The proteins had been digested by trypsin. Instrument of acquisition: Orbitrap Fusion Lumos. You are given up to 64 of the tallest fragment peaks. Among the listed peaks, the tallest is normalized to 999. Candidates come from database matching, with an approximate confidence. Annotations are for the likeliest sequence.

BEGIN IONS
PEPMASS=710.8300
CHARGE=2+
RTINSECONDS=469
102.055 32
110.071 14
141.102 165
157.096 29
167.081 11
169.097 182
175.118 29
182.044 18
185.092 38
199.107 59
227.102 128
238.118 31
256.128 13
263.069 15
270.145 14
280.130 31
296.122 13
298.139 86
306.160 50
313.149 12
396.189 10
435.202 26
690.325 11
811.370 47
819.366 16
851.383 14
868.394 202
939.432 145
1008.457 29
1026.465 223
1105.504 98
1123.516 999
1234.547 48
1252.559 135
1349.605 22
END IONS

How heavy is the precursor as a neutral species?
The calculation (m/z − 1.00728) × 2 returns 1419.645 Da.

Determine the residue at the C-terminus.
R = arginine.

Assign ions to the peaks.
y(1)+ 175.118 | y(2)+ 306.160 | y(3)+ 435.202 | y(6)+ 811.370 | y(7)+ 868.394 | y(8)+ 939.432 | y(9)+ 1026.465 | y(10)+ 1123.516 | y(11)+ 1252.559 | y(12)+ 1349.605 | b(2)+ 169.097 | b(3)+ 298.139 | y(9)-H2O+ 1008.457 | y(10)-H2O+ 1105.504 | y(11)-H2O+ 1234.547 | b(3)-H2O+ 280.130 | a(2)+ 141.102 | a(3)+ 270.145 | internal-PS-CO 157.096 | internal-PS-H2O 167.081 | internal-PS 185.092 | internal-PE-CO 199.107 | internal-PE 227.102 | internal-PSA-H2O 238.118 | internal-PSA 256.128 | internal-PSAG 313.149 | Imm-E 102.055

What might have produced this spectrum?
{"APEPSAGTFQEMR": 0.99}

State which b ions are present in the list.
b2 and b3.

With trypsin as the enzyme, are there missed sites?
The peptide contains none.

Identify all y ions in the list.
y1, y2, y3, y6, y7, y8, y9, y10, y11 and y12.

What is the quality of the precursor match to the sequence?
theoretical_mz=710.8299; error=+0.1 ppm.